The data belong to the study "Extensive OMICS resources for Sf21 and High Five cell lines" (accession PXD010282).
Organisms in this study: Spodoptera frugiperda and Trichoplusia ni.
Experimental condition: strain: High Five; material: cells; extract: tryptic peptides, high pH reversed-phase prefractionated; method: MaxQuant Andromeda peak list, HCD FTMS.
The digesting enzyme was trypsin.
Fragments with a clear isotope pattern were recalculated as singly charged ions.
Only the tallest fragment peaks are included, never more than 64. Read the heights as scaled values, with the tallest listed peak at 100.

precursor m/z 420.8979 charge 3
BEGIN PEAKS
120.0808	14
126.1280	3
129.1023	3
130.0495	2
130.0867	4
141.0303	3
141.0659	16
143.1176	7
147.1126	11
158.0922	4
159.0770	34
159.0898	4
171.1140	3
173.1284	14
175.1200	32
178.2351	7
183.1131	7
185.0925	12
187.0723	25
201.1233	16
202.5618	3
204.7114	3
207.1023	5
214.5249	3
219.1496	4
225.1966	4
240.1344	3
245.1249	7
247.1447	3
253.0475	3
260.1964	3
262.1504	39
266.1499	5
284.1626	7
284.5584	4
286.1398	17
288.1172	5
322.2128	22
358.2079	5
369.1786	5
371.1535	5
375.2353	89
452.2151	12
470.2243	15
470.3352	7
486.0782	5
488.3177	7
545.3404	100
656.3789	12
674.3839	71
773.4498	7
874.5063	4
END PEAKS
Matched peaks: y1 = 175.1200; y2 = 262.1504; y3 = 375.2353; y4 = 488.3177; y5 = 545.3404; y6 = 674.3839; y7 = 773.4498; y8 = 874.5063; b2 = 187.0723; b3 = 286.1398; y1-NH3 = 158.0922; y2-NH3 = 245.1249; y3-NH3 = 358.2079; y6-H2O = 656.3789; b4-H2O = 369.1786; b5-H2O = 470.2243; a2 = 159.0770; int. GI-CO = 143.1176; int. GI = 171.1140; int. VT-CO = 173.1284; int. VT-H2O = 183.1131; int. VT = 201.1233
Peptide call: GEVTTVEGILSR
How sure: 99%
PTMs: none
Formula: C53H93N15O20
Share of listed intensity explained: 74%
Backbone bonds with an ion: 10 of 11
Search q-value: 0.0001
Protein: Zinc finger protein ZPR1-like (LOC113507437, A0A7E5WYZ7)